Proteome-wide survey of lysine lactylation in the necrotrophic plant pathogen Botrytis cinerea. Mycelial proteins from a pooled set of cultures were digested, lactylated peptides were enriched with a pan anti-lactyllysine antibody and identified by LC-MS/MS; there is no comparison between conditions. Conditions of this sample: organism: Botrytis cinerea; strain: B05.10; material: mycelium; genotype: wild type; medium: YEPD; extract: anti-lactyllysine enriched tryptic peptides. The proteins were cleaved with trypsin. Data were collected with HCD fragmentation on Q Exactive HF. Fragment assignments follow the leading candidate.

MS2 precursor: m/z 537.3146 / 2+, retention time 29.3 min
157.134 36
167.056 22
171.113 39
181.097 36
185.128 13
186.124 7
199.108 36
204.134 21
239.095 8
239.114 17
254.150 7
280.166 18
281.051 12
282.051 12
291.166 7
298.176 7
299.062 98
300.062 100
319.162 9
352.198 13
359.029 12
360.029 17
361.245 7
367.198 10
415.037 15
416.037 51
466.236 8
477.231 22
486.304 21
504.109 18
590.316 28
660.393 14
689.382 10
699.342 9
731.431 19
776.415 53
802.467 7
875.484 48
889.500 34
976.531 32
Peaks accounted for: 361.245 y2; 660.393 y5; 731.431 y6; 802.467 y7; 889.500 y8; 185.128 b2; 254.150 b3-18; 157.134 a2
Suggested sequence: AISAAGLEK[+86.0368]K - 0.40
Precursor neutral mass: 1072.615 Da